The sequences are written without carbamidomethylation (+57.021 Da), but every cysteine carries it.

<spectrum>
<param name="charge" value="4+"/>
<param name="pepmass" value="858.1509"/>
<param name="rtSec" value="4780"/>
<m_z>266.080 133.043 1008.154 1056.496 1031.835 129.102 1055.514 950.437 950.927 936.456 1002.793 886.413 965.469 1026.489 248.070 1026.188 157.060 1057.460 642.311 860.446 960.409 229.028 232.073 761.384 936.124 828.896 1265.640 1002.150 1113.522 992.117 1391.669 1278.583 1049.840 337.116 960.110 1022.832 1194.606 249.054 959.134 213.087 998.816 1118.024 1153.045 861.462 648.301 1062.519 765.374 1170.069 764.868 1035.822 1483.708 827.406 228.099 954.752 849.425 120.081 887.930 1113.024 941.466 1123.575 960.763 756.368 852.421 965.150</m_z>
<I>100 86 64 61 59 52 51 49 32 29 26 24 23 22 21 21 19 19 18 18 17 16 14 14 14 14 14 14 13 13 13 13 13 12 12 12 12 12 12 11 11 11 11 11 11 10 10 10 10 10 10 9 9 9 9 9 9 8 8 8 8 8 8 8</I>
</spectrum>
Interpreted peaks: y2 = 266.080; y3 = 337.116; b5 = 648.301; b6 = 761.384; b7 = 860.446; b9 = 1062.519; b11 = 1278.583; b12 = 1391.669; b13++ = 764.868; b14++ = 828.896; b15++ = 886.413; b16++ = 950.437; b18++ = 1056.496; b19++ = 1113.024; b25+++ = 936.124; b26+++ = 965.150; b27+++ = 1008.154; b28+++ = 1031.835; b29+++ = 1055.514; y2-H2O = 248.070; b13-NH3++ = 756.368; internal-PD = 213.087; internal-AC = 232.073; Imm-F = 120.081; Imm-C(cam) = 133.043; b13++ isotope = 765.374; b25+++ isotope = 936.456; b19++ isotope = 1113.522
Peptide candidates:
  KNFEELVSDSELHQDQPDILGRSPASEAACS (confidence 99%)
Modified residues: only the fixed ones; Calculated mass: 3428.5790 Da; Precursor mass error: -1.3 ppm; Share of listed intensity explained: 59%; Bond coverage: 17 of 30; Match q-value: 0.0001; Source protein: Reticulon-3 (RTN3, O95197); Species: Homo sapiens; Order not shown by the fragments: K1-E5, S8-D9, S10-E11, P17-D18, L20-A25, C30-S31

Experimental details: Sample species: Homo sapiens. Sample conditions: material: frontal cortex; clinical group: Alzheimer's disease. Peptides were generated by digestion with Lys-N. The instrument was Orbitrap Eclipse, and the fragmentation method was HCD.